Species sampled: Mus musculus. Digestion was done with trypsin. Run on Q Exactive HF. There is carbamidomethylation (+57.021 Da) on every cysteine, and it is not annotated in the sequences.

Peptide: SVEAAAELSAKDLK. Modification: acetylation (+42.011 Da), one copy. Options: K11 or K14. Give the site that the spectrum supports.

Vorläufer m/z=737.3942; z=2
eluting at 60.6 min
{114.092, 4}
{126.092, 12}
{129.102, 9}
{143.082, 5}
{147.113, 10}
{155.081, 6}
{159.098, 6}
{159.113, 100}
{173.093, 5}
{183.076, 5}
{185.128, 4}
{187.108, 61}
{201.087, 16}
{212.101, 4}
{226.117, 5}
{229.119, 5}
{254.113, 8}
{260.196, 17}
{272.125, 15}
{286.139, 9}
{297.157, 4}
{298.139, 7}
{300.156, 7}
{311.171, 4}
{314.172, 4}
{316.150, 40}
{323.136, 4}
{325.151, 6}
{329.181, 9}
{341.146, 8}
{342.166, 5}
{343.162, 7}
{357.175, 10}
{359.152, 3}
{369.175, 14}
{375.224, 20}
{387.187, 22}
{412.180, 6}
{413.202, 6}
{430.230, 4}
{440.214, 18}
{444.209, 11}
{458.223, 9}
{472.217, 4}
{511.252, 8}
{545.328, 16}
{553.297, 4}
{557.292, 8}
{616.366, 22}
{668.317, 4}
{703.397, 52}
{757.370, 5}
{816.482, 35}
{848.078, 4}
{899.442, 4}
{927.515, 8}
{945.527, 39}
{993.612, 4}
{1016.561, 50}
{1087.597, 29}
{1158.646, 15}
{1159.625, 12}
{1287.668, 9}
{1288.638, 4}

Putting the modification on K11 matches y1 at 147.113, y2 at 260.196 and y3 at 375.224; putting it on K14 does not. It is on K11, making the peptide SVEAAAELSAK(ac)DLK.

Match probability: 0.99
What each peak is:
147.113	y1
260.196	y2
375.224	y3
545.328	y4
616.366	y5
703.397	y6
816.482	y7
945.527	y8
1016.561	y9
1087.597	y10
1287.668	y12
187.108	b2
316.150	b3
387.187	b4
458.223	b5
129.102	y1-H2O
927.515	y8-H2O
298.139	b3-H2O
369.175	b4-H2O
440.214	b5-H2O
511.252	b6-H2O
159.113	a2
430.230	a5
143.082	int(AA)
173.093	int(EA-CO)
183.076	int(EA-H2O)
201.087	int(EA)
229.119	int(VE)
254.113	int(EAA-H2O)
272.125	int(EAA)
286.139	int(K(ac)D)
300.156	int(VEA)
311.171	int(SAK(ac)-H2O)
314.172	int(AEL)
329.181	int(SAK(ac))
343.162	int(EAAA)
357.175	int(AK(ac)D)
444.209	int(SAK(ac)D)
126.092	immonium K(ac)-NH3